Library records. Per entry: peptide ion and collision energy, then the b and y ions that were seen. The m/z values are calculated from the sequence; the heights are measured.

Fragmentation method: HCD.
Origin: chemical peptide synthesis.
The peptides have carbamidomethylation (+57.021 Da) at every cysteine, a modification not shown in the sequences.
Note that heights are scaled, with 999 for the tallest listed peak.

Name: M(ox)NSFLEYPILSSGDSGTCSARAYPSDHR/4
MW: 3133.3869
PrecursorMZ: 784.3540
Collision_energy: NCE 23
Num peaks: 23
175.119 80 y1
262.086 134 b2
312.178 437 y2
496.186 51 b4
608.596 82 y17 3+
609.270 103 b5
611.290 121 y5
637.606 99 y18 3+
675.301 244 y19 3+
710.823 71 y12 2+
738.313 325 b6
739.334 388 y13 2+
745.347 444 y21 3+
774.353 138 y6
782.850 206 y14 2+
799.701 109 y22 3+
840.363 202 y15 2+
868.874 664 y16 2+
901.376 572 b7
912.390 602 y17 2+
955.906 999 y18 2+
1012.448 424 y19 2+
1111.513 377 b9

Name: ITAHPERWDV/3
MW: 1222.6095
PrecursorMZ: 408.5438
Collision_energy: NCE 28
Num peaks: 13
118.086 48 y1
212.121 6 b4 2+
215.139 21 b2
233.113 7 y2
401.198 93 y6 2+
469.728 370 y7 2+
505.246 38 y8 2+
553.773 5 b9 2+
555.770 431 y9 2+
575.294 31 y4
704.336 47 y5
801.389 999 y6
938.448 50 y7

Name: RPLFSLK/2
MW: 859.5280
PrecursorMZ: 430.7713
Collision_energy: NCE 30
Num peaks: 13
147.113 884 y1
254.161 34 b2
260.197 152 y2
301.176 44 b5 2+
347.229 81 y3
352.721 40 y6 2+
367.245 124 b3
494.297 39 y4
514.314 249 b4
601.346 999 b5
607.381 14 y5
704.434 158 y6
714.430 818 b6

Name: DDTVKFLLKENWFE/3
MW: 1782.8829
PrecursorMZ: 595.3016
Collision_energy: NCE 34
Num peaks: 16
148.060 999 y1
231.061 146 b2
295.129 257 y2
332.109 382 b3
431.177 122 b4
530.805 16 b9 2+
559.272 72 b5
652.348 137 b11 2+
706.341 189 b6
745.388 89 b12 2+
819.425 235 b7
852.389 31 y6
932.509 153 b8
1060.604 49 b9
1078.557 22 y8
1189.646 32 b10

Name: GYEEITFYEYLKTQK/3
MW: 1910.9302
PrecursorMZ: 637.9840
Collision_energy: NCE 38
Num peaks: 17
147.113 322 y1
221.092 999 b2
275.171 152 y2
350.135 223 b3
376.219 798 y3
390.734 20 y6 2+
479.177 104 b4
504.314 792 y4
536.787 205 y8 2+
610.322 119 y9 2+
617.398 452 y5
660.845 106 y10 2+
780.461 596 y6
909.504 619 y7
1072.567 568 y8
1219.636 226 y9
1320.683 160 y10

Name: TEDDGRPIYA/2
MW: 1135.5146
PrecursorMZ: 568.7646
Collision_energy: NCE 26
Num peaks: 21
231.098 478 b2
253.118 254 y2
337.641 6 b6 2+
346.124 82 b3
386.167 19 b7 2+
442.709 66 b8 2+
453.719 3 y8 2+
461.151 27 b4
463.255 49 y4
518.173 3 b5
518.241 18 y9 2+
524.241 105 b9 2+
619.356 13 y5
674.274 84 b6
676.378 161 y6
771.327 7 b7
791.405 176 y7
884.411 352 b8
906.432 999 y8
1035.474 59 y9
1047.474 29 b9

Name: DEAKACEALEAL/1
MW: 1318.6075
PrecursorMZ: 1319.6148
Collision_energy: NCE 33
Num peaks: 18
203.139 24 y2
245.077 482 b2
316.114 383 b3
332.182 34 y3
444.209 335 b4
445.266 25 y4
515.246 999 b5
645.345 90 y6
675.277 408 b6
804.319 382 b7
805.376 39 y7
875.356 487 b8
988.440 415 b9
1004.508 84 y9
1075.545 93 y10
1117.483 371 b10
1188.520 243 b11
1204.588 30 y11

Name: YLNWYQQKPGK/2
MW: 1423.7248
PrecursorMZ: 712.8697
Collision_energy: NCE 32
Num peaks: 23
147.113 98 y1
204.134 173 y2
277.155 551 b2
301.187 999 y3
343.203 5 y6 2+
391.198 514 b3
424.735 26 y7 2+
429.282 304 y4
517.775 111 y8 2+
557.341 142 y5
574.796 245 y9 2+
577.277 90 b4
631.338 90 y10 2+
685.399 229 y6
740.340 29 b5
848.462 614 y7
868.399 21 b6
996.457 18 b7
1034.542 241 y8
1124.552 10 b8
1148.585 288 y9
1221.605 7 b9
1261.669 24 y10

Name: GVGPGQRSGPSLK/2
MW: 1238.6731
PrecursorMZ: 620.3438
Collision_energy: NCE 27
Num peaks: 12
147.113 235 y1
157.097 28 b2
260.197 47 y2
490.749 45 b11 2+
513.788 346 y10 2+
542.299 999 y11 2+
547.291 40 b12 2+
588.335 44 y6
796.406 100 b9
980.491 41 b11
1083.591 55 y11
1093.575 254 b12

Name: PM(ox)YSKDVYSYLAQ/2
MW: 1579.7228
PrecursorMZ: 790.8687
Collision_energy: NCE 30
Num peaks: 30
147.076 926 y1
218.114 999 y2
245.095 289 b2
331.198 150 y3
369.660 10 b6 2+
408.159 108 b3
419.194 13 b7 2+
494.261 46 y4
495.191 79 b4
500.726 52 b8 2+
543.777 24 y9 2+
544.242 124 b9 2+
581.293 30 y5
587.293 29 y10 2+
623.286 76 b5
625.774 249 b10 2+
668.825 119 y11 2+
682.316 88 b11 2+
717.834 37 b12 2+
738.313 122 b6
744.356 14 y6
837.381 146 b7
1000.444 106 b8
1086.547 13 y9
1087.476 113 b9
1173.579 19 y10
1250.540 146 b10
1336.642 40 y11
1363.624 103 b11
1434.661 60 b12

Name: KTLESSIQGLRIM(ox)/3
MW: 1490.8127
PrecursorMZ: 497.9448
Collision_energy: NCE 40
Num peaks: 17
166.053 183 y1
230.150 46 b2
236.642 10 b4 2+
274.665 13 y4 2+
279.137 127 y2
343.234 62 b3
435.238 174 y3
472.277 97 b4
548.323 124 y4
559.309 82 b5
605.344 999 y5
607.349 47 b11 2+
646.341 470 b6
733.403 461 y6
759.425 98 b7
846.487 12 y7
944.505 11 b9

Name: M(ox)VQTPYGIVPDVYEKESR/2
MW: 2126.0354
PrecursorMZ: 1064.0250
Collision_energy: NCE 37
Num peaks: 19
175.119 130 y1
247.111 350 b2
262.151 222 y2
375.170 490 b3
391.194 75 y3
476.217 154 b4
519.289 295 y4
561.775 58 y9 2+
648.331 112 y5
811.394 132 y6
910.463 673 y7
1025.490 72 y8
1122.543 999 y9
1221.611 421 y10
1334.695 72 y11
1391.717 254 y12
1554.780 82 y13
1651.833 591 y14
1752.880 83 y15

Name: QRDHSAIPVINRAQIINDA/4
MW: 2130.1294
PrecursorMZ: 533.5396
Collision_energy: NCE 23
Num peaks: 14
205.082 203 y2
319.125 84 y3
404.707 144 b7 2+
502.767 70 b9 2+
529.622 402 b14 3+
567.317 999 b15 3+
605.011 236 b16 3+
643.026 290 b17 3+
673.352 28 y6
681.368 397 b18 3+
793.929 126 b14 2+
808.406 73 b7
850.471 291 b15 2+
907.013 33 b16 2+